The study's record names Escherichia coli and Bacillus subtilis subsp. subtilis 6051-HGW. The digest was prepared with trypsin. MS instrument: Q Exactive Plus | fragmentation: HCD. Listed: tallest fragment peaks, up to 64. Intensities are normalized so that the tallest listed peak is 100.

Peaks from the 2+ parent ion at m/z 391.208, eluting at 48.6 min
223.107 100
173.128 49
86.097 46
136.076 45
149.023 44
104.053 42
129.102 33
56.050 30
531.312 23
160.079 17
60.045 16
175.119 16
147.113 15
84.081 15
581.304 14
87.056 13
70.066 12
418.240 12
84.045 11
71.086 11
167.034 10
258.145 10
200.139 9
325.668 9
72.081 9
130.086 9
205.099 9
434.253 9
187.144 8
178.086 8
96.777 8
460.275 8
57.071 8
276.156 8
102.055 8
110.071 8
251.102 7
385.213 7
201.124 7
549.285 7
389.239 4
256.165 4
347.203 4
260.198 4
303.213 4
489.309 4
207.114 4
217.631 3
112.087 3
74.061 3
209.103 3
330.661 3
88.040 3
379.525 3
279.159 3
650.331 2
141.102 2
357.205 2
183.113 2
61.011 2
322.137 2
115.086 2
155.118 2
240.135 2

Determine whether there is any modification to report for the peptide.
No, none to report.

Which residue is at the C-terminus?
Lysine [K].

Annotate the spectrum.
147.113,y1
276.156,y2
389.239,y3
460.275,y4
531.312,y5
251.102,b2
322.137,b3
129.102,y1-H2O
130.086,y1-NH3
258.145,y2-H2O
60.045,a1
223.107,a2
256.165,AAL internal
84.045,immonium E-H2O
84.081,immonium K-NH3
86.097,immonium L/I
102.055,immonium E
136.076,immonium Y

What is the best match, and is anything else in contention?
SYAALEK
Posterior probability: 0.99

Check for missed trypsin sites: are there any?
No.